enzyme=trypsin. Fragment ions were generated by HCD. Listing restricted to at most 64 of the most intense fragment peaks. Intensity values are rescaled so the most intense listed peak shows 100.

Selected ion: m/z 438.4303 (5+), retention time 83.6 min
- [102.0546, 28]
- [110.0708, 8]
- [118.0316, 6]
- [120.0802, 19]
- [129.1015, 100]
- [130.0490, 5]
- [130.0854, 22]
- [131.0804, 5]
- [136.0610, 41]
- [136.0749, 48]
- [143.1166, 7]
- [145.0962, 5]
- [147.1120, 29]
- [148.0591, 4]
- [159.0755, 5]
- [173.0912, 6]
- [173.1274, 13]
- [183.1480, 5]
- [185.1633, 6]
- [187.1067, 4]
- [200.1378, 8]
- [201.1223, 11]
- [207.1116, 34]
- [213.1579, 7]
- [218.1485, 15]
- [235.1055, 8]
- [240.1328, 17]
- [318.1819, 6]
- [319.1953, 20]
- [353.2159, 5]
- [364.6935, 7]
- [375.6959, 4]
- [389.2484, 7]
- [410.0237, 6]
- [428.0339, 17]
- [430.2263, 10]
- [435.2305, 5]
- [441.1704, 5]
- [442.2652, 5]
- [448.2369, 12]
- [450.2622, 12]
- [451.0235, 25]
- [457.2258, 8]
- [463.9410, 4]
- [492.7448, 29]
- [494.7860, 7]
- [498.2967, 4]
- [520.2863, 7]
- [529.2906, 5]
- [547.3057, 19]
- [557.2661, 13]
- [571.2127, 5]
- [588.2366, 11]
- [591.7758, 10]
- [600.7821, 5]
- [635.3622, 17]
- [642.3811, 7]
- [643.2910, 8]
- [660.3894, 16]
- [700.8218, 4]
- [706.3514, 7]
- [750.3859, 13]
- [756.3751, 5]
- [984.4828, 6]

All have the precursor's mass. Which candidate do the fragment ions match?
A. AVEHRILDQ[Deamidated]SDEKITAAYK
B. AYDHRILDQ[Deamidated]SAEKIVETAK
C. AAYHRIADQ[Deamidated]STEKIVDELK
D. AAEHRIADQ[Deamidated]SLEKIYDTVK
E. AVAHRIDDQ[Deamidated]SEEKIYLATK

(B)
Count of matched b and y ions: 2 for A, 16 for B, 1 for C, 1 for D and 2 for E.

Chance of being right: 99%
Interpreted peaks: Imm-E at 102.0546; Imm-H at 110.0708; y1-18 at 129.1015; y1-17 at 130.0854; int(SA-28) at 131.0804; Imm-Y at 136.0749; int(TA-28) at 145.0962; y1 at 147.1120; int(SA) at 159.0755; int(TA) at 173.0912; int(IV-28) at 185.1633; y2-18 at 200.1378; y2-17 at 201.1223; a2 at 207.1116; int(IV) at 213.1579; y2 at 218.1485; b2 at 235.1055; y3 at 319.1953; y4-18 at 430.2263; b7^2 at 435.2305; int(AEKI) at 442.2652; y4 at 448.2369; y8-18^2 at 450.2622; b8^2 at 492.7448; y9^2 at 494.7860; int(RILD) at 498.2967; y5-18 at 529.2906; y5 at 547.3057; b9^2 at 557.2661; b10-18^2 at 591.7758; b10^2 at 600.7821; y6-18 at 642.3811; b5 at 643.2910; y6 at 660.3894; b12^2 at 700.8218; b6 at 756.3751; b8 at 984.4828